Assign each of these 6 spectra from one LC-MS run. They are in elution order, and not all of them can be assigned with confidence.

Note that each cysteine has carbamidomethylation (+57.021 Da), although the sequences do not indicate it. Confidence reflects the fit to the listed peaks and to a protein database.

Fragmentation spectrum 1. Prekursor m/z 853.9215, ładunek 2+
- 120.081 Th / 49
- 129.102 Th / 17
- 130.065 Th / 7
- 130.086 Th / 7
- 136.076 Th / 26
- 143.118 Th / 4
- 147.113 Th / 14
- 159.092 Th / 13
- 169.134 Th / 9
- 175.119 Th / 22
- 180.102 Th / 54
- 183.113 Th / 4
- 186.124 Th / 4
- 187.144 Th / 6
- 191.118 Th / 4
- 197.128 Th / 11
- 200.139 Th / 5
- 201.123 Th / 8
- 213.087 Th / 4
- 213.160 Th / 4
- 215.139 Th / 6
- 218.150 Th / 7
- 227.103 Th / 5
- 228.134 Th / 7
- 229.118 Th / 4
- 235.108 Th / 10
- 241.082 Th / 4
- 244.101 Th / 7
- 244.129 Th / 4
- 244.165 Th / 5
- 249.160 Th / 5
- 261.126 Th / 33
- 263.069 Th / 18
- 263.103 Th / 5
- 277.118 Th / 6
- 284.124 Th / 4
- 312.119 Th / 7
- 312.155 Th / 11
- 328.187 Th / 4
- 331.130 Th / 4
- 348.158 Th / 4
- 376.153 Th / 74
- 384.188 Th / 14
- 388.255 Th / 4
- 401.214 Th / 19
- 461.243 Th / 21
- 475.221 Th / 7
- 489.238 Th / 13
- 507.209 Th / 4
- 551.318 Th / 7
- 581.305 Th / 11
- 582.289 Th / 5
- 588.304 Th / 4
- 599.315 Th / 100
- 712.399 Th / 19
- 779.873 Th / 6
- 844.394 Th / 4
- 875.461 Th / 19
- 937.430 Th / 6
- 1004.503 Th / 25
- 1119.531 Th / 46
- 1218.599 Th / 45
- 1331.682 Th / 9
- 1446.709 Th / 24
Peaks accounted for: {"175.119": "y1", "401.214": "y3", "599.315": "y5", "712.399": "y6", "875.461": "y7", "1004.503": "y8", "1119.531": "y9", "1218.599": "y10", "1331.682": "y11", "1446.709": "y12", "261.126": "b2", "376.153": "b3", "489.238": "b4", "588.304": "b5", "384.188": "y3-NH3", "581.305": "y5-H2O", "582.289": "y5-NH3", "197.128": "b2-CH4SO", "312.155": "b3-CH4SO", "348.158": "a3", "461.243": "a4", "201.123": "int DI-CO", "213.160": "int IV", "227.103": "int PE", "229.118": "int DI", "263.069": "int M(ox)D", "328.187": "int DIV", "475.221": "int M(ox)DIV", "507.209": "int VDEY", "136.076": "Y immonium"}
Putative IDs: {"LM(ox)DIVDEYIPTPER": "very strong"}
Molecular formula: C75H119N17O26S
Calculated monoisotopic mass: 1705.8233 Da

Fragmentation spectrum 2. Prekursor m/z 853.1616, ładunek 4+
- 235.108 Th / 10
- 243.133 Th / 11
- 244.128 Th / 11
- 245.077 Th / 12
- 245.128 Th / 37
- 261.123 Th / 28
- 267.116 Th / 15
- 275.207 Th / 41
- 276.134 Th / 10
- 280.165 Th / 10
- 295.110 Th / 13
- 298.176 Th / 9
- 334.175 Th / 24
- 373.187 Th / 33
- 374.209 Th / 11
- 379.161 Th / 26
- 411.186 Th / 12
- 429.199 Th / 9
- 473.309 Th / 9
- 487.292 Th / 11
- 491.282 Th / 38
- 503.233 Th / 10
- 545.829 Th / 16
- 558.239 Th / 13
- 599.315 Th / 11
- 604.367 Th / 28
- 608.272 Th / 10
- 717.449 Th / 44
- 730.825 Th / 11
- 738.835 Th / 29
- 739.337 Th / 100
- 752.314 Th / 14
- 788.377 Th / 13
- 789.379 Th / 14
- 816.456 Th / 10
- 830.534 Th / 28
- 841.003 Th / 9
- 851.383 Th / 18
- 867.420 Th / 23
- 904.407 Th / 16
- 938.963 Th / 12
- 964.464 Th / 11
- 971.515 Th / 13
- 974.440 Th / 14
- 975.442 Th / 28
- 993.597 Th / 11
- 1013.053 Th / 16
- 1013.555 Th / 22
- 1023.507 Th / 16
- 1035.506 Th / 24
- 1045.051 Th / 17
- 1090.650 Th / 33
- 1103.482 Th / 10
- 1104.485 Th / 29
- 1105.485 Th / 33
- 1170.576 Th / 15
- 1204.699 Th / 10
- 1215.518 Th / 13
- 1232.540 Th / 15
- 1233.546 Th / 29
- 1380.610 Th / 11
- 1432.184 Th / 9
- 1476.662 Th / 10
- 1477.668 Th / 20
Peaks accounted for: {"275.207": "y2", "491.282": "y4", "604.367": "y5", "717.449": "y6", "830.534": "y7", "993.597": "y8", "1090.650": "y9", "545.829": "y9²⁺", "1204.699": "y10", "334.175": "b3", "374.209": "int PYI", "379.161": "int SQY", "429.199": "int EADL", "487.292": "int PYIL"}
Putative IDs: {"GYLSQYM(ox)VTDNDKMEADLDNPYILITDKK": "weak", "GYLSQYMVTDNDKM(ox)EADLDNPYILITDKK": "very weak"}

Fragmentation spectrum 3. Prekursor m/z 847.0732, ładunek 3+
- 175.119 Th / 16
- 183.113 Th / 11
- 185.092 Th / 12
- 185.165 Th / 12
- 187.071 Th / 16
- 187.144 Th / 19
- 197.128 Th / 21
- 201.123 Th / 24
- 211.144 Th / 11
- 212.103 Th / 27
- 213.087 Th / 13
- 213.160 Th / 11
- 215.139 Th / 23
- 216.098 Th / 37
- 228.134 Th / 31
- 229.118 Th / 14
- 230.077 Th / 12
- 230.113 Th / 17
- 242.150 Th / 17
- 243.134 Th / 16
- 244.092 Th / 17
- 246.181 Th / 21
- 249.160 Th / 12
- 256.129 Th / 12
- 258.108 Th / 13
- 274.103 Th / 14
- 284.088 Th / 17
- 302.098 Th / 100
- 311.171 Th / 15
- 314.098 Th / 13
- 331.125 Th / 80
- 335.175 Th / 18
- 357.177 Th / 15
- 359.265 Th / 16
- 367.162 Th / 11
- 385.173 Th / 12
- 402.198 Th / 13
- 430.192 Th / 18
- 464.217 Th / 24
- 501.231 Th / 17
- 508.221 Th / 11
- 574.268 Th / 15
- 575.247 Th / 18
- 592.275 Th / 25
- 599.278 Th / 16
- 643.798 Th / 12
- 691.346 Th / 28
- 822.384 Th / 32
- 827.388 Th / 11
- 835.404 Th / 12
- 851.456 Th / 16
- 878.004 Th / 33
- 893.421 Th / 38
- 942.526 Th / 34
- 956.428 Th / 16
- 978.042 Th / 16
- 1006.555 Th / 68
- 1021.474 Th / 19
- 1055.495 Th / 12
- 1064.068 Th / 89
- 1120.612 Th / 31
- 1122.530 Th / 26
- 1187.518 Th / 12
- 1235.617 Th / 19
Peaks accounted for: {"335.175": "y3", "464.217": "y4", "592.275": "y5", "1122.530": "y10", "1235.617": "y11", "216.098": "b2", "331.125": "b3", "430.192": "b4", "501.231": "b5", "574.268": "y5-H2O", "575.247": "y5-NH3", "314.098": "b3-NH3", "1187.518": "b13-H2O", "402.198": "a4", "228.134": "int VAG", "230.077": "int GDG", "244.092": "int AGD", "274.103": "int DGT"}
Putative IDs: {"TNDVAGDGTTTATVLAQAM(ox)IQEGMK": "strong"}
Molecular formula: C103H175N29O41S2
Calculated monoisotopic mass: 2538.1942 Da

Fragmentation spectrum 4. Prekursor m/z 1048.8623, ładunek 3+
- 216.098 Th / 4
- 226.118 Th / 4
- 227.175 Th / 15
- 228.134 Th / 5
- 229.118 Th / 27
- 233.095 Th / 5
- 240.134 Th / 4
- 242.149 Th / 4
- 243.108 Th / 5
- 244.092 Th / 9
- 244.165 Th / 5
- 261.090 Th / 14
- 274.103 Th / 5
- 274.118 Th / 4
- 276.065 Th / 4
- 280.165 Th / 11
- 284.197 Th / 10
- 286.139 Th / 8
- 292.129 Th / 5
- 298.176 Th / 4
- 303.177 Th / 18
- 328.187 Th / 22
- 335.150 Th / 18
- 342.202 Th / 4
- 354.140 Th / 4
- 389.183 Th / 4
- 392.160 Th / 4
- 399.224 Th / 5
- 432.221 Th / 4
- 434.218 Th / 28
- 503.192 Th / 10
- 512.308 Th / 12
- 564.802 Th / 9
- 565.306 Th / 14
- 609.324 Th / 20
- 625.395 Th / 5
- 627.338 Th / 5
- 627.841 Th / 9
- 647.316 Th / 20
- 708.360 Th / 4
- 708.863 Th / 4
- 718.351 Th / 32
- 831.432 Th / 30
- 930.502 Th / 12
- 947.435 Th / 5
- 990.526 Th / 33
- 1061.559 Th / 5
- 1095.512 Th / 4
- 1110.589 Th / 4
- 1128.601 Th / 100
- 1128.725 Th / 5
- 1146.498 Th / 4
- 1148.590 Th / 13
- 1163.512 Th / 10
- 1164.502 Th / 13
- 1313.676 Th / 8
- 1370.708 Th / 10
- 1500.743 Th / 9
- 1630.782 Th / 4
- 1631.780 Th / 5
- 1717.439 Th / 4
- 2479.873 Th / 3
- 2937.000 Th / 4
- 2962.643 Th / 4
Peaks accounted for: {"303.177": "y3", "432.221": "y4", "647.316": "y6", "718.351": "y7", "831.432": "y8", "930.502": "y9", "1128.601": "y11", "564.802": "y11²⁺", "1313.676": "y13", "1370.708": "y14", "1630.782": "y16", "227.175": "b2", "284.197": "b3", "512.308": "b5", "625.395": "b6", "1110.589": "y11-H2O", "216.098": "int TN", "226.118": "int QP", "229.118": "int ID", "233.095": "int ME-CO", "243.108": "int GGQ", "244.092": "int EGG", "261.090": "int ME", "280.165": "int PTV-H2O", "286.139": "int GID", "298.176": "int PTV", "342.202": "int IDL", "399.224": "int IGID", "1631.780": "y16 M+1"}
Putative IDs: {"IIGIDLGTTNSCVAVMEGGQPTVIANTEGAR": "strong"}
Molecular formula: C131H222N38O47S2
Calculated monoisotopic mass: 3143.5591 Da

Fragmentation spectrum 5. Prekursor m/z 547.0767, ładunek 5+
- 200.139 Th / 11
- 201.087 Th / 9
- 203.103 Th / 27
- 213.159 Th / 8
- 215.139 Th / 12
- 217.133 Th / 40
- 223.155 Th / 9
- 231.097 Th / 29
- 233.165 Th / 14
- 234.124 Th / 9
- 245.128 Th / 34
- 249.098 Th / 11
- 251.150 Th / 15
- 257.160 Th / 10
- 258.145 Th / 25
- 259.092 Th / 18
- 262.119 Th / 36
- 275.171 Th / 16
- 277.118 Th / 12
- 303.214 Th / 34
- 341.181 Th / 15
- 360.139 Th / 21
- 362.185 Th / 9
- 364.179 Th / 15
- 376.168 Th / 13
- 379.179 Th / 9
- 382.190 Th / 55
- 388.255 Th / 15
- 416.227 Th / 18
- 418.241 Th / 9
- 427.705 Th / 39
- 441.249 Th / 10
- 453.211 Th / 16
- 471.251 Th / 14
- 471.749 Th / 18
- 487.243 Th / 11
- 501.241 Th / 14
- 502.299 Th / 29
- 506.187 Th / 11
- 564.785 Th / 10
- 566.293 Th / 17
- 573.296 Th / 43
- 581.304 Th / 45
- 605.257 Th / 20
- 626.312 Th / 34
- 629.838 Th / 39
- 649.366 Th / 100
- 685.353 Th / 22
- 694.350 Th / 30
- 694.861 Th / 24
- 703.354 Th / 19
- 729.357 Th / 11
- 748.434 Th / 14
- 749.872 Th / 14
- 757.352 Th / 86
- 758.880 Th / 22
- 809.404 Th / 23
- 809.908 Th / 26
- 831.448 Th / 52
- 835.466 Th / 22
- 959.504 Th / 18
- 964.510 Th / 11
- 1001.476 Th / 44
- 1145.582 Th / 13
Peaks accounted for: {"303.214": "y2", "418.241": "y3", "581.304": "y4", "831.448": "y6", "416.227": "y6²⁺", "959.504": "y7", "1145.582": "y8", "573.296": "y8²⁺", "629.838": "y9²⁺", "758.880": "y11²⁺", "809.404": "y12²⁺", "245.128": "b2", "382.190": "b3", "626.312": "b5", "757.352": "b6", "379.179": "b6²⁺", "427.705": "b7²⁺", "1001.476": "b8", "501.241": "b8²⁺", "471.251": "y7-H2O²⁺", "564.785": "y8-NH3²⁺", "685.353": "y10-H2O²⁺", "749.872": "y11-H2O²⁺", "364.179": "b3-H2O", "729.357": "a6", "203.103": "int TE-CO", "215.139": "int IT", "223.155": "int LH-CO", "231.097": "int TE", "251.150": "int LH", "259.092": "int EE", "360.139": "int TEE", "376.168": "int PFM", "809.908": "y12²⁺ M+1"}
Putative IDs: {"MLHPFMPFITEELWQHIYDRK": "very strong"}
Molecular formula: C129H187N31O31S2
Calculated monoisotopic mass: 2730.3451 Da

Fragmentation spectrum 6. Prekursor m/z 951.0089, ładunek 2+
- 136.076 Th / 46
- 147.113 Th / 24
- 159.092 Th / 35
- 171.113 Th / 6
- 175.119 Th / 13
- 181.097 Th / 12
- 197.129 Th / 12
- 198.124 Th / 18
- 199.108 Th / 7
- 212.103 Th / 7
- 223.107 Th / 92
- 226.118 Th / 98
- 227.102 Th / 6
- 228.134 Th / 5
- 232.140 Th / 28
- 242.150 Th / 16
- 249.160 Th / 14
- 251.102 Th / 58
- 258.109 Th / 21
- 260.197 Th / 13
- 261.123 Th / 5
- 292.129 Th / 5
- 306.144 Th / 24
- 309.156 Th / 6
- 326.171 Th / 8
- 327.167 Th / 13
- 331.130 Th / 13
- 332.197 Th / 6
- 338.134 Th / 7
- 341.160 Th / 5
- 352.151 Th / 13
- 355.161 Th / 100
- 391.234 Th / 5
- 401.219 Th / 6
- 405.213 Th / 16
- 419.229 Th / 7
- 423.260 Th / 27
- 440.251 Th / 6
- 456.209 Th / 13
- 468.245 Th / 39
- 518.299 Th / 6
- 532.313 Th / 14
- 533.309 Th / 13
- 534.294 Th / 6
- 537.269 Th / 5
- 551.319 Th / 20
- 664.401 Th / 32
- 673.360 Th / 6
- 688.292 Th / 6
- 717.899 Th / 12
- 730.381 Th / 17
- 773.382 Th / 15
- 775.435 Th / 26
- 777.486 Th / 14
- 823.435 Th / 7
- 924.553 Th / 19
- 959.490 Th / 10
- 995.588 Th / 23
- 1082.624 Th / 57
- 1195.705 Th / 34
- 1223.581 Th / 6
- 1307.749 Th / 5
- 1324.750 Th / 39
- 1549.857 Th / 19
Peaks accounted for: {"147.113": "y1", "260.197": "y2", "423.260": "y3", "551.319": "y4", "664.401": "y5", "777.486": "y6", "924.553": "y7", "995.588": "y8", "1082.624": "y9", "1195.705": "y10", "1324.750": "y11", "1549.857": "y13", "775.435": "y13²⁺", "251.102": "b2", "352.151": "b3", "533.309": "y4-H2O", "534.294": "y4-NH3", "717.899": "y12-H2O²⁺", "688.292": "b6-H2O", "223.107": "a2", "171.113": "int TP-CO", "181.097": "int TP-H2O", "198.124": "int PQ-CO", "199.108": "int TP", "226.118": "int PQ", "242.150": "int LQ", "258.109": "int QE", "292.129": "int QY", "306.144": "int SAF", "309.156": "int TPQ-H2O", "327.167": "int TPQ", "332.197": "int AFI", "355.161": "int PQE", "405.213": "int LQY", "419.229": "int ISAF", "456.209": "int TPQE", "468.245": "int PQEI", "518.299": "int ILQY", "136.076": "Y immonium"}
Putative IDs: {"SYTPQEISAFILQYIK": "very strong"}
Molecular formula: C90H137N19O26
Calculated monoisotopic mass: 1899.9982 Da

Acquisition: The protein sample was treated with trypsin for digestion. The fragmentation method was HCD, and the measurements were made on Q Exactive.